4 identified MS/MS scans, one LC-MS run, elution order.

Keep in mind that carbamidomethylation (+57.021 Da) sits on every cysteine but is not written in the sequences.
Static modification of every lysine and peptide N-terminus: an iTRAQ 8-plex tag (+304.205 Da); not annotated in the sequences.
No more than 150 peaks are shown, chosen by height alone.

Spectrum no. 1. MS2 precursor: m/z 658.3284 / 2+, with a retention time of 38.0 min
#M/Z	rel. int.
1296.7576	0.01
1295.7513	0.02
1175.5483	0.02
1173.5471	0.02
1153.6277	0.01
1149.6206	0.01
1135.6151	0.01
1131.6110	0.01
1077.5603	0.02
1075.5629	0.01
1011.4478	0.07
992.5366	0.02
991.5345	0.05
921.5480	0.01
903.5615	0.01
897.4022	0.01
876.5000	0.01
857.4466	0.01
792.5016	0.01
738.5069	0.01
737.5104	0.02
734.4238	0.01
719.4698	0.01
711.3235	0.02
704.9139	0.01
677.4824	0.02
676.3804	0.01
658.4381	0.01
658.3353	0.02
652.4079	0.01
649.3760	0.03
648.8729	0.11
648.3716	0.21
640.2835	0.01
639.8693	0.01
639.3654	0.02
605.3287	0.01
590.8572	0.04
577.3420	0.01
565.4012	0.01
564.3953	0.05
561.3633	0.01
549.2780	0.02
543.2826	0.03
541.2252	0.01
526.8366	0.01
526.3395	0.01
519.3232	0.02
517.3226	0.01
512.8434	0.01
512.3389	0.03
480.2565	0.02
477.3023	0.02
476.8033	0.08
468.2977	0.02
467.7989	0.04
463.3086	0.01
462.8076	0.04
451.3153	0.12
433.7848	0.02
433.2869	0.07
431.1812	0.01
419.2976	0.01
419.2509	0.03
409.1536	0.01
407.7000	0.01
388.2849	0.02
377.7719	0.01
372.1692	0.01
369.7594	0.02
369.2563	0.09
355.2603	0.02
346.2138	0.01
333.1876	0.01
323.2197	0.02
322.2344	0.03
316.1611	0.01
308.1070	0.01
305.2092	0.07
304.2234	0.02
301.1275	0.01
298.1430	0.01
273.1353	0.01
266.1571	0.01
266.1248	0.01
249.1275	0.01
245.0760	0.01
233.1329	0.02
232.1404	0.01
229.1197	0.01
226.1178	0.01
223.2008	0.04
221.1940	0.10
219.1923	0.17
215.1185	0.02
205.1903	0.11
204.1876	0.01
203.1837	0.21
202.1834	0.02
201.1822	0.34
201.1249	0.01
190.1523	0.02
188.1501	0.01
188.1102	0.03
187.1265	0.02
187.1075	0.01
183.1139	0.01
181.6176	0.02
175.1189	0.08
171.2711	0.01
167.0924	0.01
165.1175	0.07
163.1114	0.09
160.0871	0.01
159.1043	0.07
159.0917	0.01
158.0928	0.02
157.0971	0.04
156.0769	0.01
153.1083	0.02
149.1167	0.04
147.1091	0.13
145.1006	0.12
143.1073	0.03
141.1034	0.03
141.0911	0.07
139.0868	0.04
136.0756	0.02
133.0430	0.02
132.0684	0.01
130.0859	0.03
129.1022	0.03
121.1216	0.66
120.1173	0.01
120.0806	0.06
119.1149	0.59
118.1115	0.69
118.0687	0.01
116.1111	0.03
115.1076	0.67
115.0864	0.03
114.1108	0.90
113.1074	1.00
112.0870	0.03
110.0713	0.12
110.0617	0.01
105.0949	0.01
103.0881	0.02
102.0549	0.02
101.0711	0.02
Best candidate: NWACFTGR 0.90
Residues whose order the peaks leave open: none
What each peak is: 113.1074 [reporter] | 114.1108 [reporter] | 118.1115 [reporter] | 115.1076 [reporter] | 121.1216 [reporter] | 119.1149 [reporter] | 648.3716 [a3] | 175.1189 [y1] | 419.2509 [b1] | 112.0870 [immonium R-NH3] | 116.1111 [reporter] | 649.3760 [a3 isotope] | 711.3235 [y6] | 158.0928 [y1-NH3] | 133.0430 [immonium C(cam)] | 480.2565 [y4] | 640.2835 [y5] | 897.4022 [y7] | 232.1404 [y2] | 120.1173 [reporter] | 605.3287 [b2] | 577.3420 [a2] | 316.1611 [y3-NH3] | 159.0917 [immonium W] | 333.1876 [y3]

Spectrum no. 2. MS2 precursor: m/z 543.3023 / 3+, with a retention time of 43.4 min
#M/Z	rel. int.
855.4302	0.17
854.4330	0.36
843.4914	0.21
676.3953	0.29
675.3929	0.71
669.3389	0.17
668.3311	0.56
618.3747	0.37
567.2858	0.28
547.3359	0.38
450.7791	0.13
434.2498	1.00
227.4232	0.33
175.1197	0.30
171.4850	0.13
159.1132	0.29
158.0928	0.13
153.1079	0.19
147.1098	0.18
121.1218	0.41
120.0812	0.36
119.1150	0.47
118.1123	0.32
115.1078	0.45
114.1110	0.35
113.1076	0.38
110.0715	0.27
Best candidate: EIAGVSVTSFSAR 0.99
Residues whose order the peaks leave open: S6-V7, S9-A12
What each peak is: 434.2498 [b1] | 675.3929 [b4] | 668.3311 [y6] | 119.1150 [reporter] | 115.1078 [reporter] | 121.1218 [reporter] | 113.1076 [reporter] | 547.3359 [b2] | 618.3747 [b3] | 854.4330 [y8] | 114.1110 [reporter] | 118.1123 [reporter] | 175.1197 [y1] | 676.3953 [b4 isotope] | 567.2858 [y5] | 843.4914 [b6-H2O] | 669.3389 [y6 isotope] | 855.4302 [y8 isotope] | 158.0928 [y1-NH3]

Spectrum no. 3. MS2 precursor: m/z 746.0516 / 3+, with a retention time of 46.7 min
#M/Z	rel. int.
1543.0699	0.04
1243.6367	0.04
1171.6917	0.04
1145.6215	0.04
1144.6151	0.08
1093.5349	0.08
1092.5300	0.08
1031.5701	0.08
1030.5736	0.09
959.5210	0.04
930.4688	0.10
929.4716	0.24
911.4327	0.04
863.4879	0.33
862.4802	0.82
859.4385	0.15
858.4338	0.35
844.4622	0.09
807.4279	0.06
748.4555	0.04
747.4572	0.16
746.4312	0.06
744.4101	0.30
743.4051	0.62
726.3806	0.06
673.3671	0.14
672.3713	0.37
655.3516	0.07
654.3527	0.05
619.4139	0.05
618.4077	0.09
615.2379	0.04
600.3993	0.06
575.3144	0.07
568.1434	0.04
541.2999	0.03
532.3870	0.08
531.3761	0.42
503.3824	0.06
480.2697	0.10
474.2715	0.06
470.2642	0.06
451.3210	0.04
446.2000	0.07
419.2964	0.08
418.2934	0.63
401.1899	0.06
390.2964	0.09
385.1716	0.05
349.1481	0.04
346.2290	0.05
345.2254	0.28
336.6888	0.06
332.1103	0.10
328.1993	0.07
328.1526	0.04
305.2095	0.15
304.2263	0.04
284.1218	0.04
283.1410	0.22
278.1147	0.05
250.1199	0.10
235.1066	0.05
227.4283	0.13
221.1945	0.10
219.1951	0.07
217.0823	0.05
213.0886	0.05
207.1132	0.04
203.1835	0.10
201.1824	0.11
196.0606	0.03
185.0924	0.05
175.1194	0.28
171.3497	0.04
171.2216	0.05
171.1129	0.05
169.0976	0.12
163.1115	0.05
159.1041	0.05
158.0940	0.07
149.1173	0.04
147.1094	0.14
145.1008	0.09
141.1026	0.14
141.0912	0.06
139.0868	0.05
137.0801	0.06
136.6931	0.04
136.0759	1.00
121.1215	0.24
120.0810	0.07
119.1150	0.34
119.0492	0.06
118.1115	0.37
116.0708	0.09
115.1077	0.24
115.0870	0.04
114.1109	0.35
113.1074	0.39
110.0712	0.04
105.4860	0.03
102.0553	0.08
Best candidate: LLSEDPANYADAPTEGIR 0.99
Residues whose order the peaks leave open: E4-D5, G16-I17
What each peak is: 136.0759 [immonium Y] | 862.4802 [b5] | 418.2934 [b1] | 743.4051 [y7] | 531.3761 [b2] | 113.1074 [reporter] | 118.1115 [reporter] | 672.3713 [y6] | 858.4338 [y8] | 114.1109 [reporter] | 119.1150 [reporter] | 863.4879 [b5 isotope] | 744.4101 [y7 isotope] | 175.1194 [y1] | 345.2254 [y3] | 115.1077 [reporter] | 121.1215 [reporter] | 929.4716 [y9] | 283.1410 [PAN internal] | 859.4385 [y8 isotope] | 141.1026 [PA-CO internal] | 169.0976 [PA internal] | 930.4688 [y9 isotope] | 332.1103 [SED internal] | 250.1199 [NY-CO internal] | 844.4622 [b5-H2O] | 1030.5736 [b7] | 618.4077 [b3] | 390.2964 [a1] | 1144.6151 [b8] | 419.2964 [b1 isotope] | 1092.5300 [y10] | 102.0553 [immonium E] | 1093.5349 [y10 isotope] | 1031.5701 [b7 isotope] | 575.3144 [y5] | 328.1993 [y3-NH3] | 158.0940 [y1-NH3] | 446.2000 [PANY internal] | 655.3516 [y6-NH3] | 336.6888 [y6++] | 600.3993 [b3-H2O] | 137.0801 [immonium Y isotope] | 726.3806 [y7-NH3] | 503.3824 [a2] | 474.2715 [y4] | 171.1129 [GI internal] | 346.2290 [y3 isotope] | 619.4139 [b3 isotope] | 278.1147 [NY internal] | 654.3527 [y6-H2O] | 217.0823 [SE internal] | 185.0924 [DP-CO internal] | 385.1716 [DAPT internal] | 213.0886 [DP internal] | 235.1066 [YA internal] | 959.5210 [b6] | 1145.6215 [b8 isotope] | 284.1218 [DPA internal] | 328.1526 [PTE internal] | 349.1481 [ANY internal] | 207.1132 [YA-CO internal]

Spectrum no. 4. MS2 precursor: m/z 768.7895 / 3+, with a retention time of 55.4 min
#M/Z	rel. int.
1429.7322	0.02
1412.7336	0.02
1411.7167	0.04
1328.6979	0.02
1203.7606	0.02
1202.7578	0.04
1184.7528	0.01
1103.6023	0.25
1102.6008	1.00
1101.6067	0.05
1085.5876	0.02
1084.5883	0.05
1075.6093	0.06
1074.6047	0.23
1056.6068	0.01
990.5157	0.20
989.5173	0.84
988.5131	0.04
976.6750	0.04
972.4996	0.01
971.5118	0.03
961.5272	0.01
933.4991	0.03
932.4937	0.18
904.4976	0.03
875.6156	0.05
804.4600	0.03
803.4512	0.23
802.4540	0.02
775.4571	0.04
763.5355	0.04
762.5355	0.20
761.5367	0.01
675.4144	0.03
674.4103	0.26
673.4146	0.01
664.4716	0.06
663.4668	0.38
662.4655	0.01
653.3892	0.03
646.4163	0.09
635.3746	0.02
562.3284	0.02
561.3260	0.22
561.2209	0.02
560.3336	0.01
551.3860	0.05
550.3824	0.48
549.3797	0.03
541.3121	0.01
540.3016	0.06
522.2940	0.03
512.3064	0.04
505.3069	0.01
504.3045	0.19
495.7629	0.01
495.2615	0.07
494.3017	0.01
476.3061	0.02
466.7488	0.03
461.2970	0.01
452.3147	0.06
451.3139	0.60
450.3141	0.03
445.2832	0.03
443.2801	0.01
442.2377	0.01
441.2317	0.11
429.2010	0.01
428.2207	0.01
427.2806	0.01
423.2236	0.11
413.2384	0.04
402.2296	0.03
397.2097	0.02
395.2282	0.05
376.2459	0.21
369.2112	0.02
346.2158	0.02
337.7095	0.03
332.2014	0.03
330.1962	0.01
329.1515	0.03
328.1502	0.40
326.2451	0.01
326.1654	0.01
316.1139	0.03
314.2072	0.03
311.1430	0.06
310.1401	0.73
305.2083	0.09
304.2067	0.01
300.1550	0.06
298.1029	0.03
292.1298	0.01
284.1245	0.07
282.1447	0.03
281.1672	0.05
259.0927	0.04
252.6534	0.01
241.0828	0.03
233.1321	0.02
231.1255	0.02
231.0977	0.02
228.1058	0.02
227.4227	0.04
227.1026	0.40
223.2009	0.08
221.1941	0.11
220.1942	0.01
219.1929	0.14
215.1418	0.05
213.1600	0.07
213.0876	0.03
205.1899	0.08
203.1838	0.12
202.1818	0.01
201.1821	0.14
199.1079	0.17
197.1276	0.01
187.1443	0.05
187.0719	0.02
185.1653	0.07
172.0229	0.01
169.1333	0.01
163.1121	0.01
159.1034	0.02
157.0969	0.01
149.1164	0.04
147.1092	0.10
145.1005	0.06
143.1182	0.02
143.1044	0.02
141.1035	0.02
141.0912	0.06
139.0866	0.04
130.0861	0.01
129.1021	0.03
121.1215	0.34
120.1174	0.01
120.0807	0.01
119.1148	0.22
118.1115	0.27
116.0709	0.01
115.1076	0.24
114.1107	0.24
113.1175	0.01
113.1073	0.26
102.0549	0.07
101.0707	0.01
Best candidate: AQGLEEGLPETLVLVK 0.99
Residues whose order the peaks leave open: P9-E10
What each peak is: 1102.6008 [b8] | 989.5173 [b7] | 310.1401 [PET-H2O internal] | 451.3139 [y1] | 550.3824 [y2] | 227.1026 [PE internal] | 328.1502 [PET internal] | 663.4668 [y3] | 121.1215 [reporter] | 118.1115 [reporter] | 113.1073 [reporter] | 674.4103 [b4] | 1103.6023 [b8 isotope] | 114.1107 [reporter] | 115.1076 [reporter] | 803.4512 [b5] | 1074.6047 [a8] | 561.3260 [b3] | 119.1148 [reporter] | 376.2459 [b1] | 762.5355 [y4] | 990.5157 [b7 isotope] | 504.3045 [b2] | 932.4937 [b6] | 199.1079 [PE-CO internal] | 441.2317 [LPET internal] | 305.2083 [intact tag] | 646.4163 [a4] | 102.0549 [immonium E] | 185.1653 [LV-CO internal] | 213.1600 [LV internal] | 300.1550 [GLE internal] | 540.3016 [PETLV internal] | 664.4716 [y3 isotope] | 1075.6093 [a8 isotope] | 452.3147 [y1 isotope] | 311.1430 [PET-H2O internal isotope] | 875.6156 [y5] | 551.3860 [y2 isotope] | 1084.5883 [b8-H2O] | 1411.7167 [b11-H2O] | 763.5355 [y4 isotope] | 1202.7578 [y8] | 259.0927 [EE internal] | 976.6750 [y6] | 775.4571 [a5] | 213.0876 [ET-H2O internal] | 933.4991 [b6 isotope] | 329.1515 [PET internal isotope] | 804.4600 [b5 isotope] | 316.1139 [EEG internal] | 675.4144 [b4 isotope] | 314.2072 [TLV internal] | 298.1029 [EEG-H2O internal] | 241.0828 [EE-H2O internal] | 282.1447 [GLE-H2O internal] | 971.5118 [b7-H2O] | 904.4976 [a6] | 228.1058 [PE internal isotope] | 476.3061 [a2] | 562.3284 [b3 isotope] | 231.0977 [ET internal] | 1085.5876 [b8-H2O isotope] | 1328.6979 [b10] | 1203.7606 [y8 isotope] | 1429.7322 [b11] | 187.0719 [EG internal] | 505.3069 [b2 isotope] | 113.1175 [reporter] | 1184.7528 [y8-H2O] | 442.2377 [LPET internal isotope] | 120.1174 [reporter] | 101.0707 [immonium Q]

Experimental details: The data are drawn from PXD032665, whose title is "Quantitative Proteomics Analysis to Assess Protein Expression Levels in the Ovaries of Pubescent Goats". The sample is from Capra hircus. Sample details: strain: Anhui white goat; material: ovary; itraq mix: prepubertal and pubertal ovaries. Digestion enzyme: trypsin. Instrument of acquisition: Q Exactive HF.